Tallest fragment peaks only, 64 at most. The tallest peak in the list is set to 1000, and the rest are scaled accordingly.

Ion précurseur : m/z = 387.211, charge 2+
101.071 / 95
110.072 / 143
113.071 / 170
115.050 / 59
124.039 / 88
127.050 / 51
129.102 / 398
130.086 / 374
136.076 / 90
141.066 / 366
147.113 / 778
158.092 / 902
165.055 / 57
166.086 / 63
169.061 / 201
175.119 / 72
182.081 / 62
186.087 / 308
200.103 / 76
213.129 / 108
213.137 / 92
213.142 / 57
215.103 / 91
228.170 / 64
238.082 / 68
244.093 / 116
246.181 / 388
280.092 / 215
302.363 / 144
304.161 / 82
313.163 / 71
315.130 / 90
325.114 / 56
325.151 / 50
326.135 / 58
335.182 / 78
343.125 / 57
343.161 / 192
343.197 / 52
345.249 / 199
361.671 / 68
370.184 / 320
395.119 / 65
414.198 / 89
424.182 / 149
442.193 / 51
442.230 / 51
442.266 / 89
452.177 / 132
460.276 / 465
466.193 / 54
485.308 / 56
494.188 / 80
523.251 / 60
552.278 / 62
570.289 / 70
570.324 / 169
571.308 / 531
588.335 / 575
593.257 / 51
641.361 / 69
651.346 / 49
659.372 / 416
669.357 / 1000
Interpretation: NAQDVVK
Conf.: very strong, 99%
Modified residues: none | Chemical formula: C32H56N10O12 | Calculated monoisotopic mass: 772.4079 Da | Explained intensity: 59% | Bond coverage: 6 of 6 | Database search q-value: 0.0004 | Precursor neutral mass: 772.407 Da | Order not fixed by the main ion series: none
Ion assignments:
y1 147.113
y2 246.181
y3 345.249
y4 460.276
y5 588.335
y6 659.372
b2 186.087
y1-H2O 129.102
y1-NH3 130.086
y2-H2O 228.170
y4-H2O 442.266
y5-H2O 570.324
y5-NH3 571.308
y6-H2O 641.361
b2-NH3 169.061
a2 158.092
internal-AQ 200.103
internal-DV 215.103
internal-QD 244.093
internal-AQD 315.130
internal-QDV 343.161
internal-AQDV 414.198
internal-QDVV 442.230
immonium Q 101.071

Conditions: The specimen is from Legionella pneumophila. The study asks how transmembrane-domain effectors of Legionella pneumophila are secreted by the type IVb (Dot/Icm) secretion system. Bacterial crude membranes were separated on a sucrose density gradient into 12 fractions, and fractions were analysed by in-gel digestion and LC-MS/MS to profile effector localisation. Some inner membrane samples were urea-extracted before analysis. The proteins had been digested by trypsin. Tandem mass spectra were obtained on Q Exactive by means of HCD fragmentation.